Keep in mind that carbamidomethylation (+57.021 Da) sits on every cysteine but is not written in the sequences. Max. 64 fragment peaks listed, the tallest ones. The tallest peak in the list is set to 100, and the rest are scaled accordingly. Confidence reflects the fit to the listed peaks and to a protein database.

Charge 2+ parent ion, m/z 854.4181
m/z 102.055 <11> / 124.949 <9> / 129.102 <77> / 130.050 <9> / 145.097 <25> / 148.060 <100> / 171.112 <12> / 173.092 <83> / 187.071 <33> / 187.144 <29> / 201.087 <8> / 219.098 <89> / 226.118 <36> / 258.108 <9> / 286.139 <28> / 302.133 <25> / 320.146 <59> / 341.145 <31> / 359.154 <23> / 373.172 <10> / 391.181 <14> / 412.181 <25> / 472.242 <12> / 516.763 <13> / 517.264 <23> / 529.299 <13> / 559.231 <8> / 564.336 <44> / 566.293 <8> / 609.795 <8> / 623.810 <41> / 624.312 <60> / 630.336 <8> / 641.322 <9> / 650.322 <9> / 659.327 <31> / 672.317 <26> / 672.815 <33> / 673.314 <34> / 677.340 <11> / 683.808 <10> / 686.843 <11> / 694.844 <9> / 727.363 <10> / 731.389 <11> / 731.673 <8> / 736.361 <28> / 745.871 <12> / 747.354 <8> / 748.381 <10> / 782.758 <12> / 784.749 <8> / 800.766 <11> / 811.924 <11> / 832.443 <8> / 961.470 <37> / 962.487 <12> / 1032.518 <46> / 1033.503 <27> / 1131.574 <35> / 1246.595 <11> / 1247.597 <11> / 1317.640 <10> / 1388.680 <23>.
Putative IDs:
1. (+43.01)-YLAGEVAESADIARAE - 90%
Mods: carbamylation on the N-terminus | Calculated mass: 1706.8111 Da | Intensity explained: 31% | Protein match: SAC3 domain-containing protein 1 (SAC3D1, A6NKF1) | Residues: 127-142 | Organism: Homo sapiens | Order not fixed by the main ion series: Y1-L2, G4-E5, E8-R14
Marked peaks: 102.055 (imm. E), 130.050 (y1-H2O), 148.060 (y1), 201.087 (y2-H2O), 219.098 (y2), 516.763 (y10²⁺), 566.293 (y11²⁺), 650.322 (y13-H2O²⁺), 659.327 (y13²⁺), 694.844 (y14²⁺), 736.361 (b14-H2O²⁺), 961.470 (y9), 1032.518 (y10), 1131.574 (y11), 1317.640 (y13), 1388.680 (y14)

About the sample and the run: Species of origin: Homo sapiens. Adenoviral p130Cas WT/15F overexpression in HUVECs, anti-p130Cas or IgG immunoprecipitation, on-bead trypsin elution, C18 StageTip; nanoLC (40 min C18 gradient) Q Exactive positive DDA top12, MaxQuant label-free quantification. Recorded for this sample: strain: HUVEC; material: endothelial cell lysate immunoprecipitate; genotype: p130Cas 15F mutant overexpression; treatment: VEGF; time: 30 min; extract: p130Cas IP; method: nanoLC-MS/MS Q Exactive, label-free DDA. The spectra were recorded with HCD fragmentation.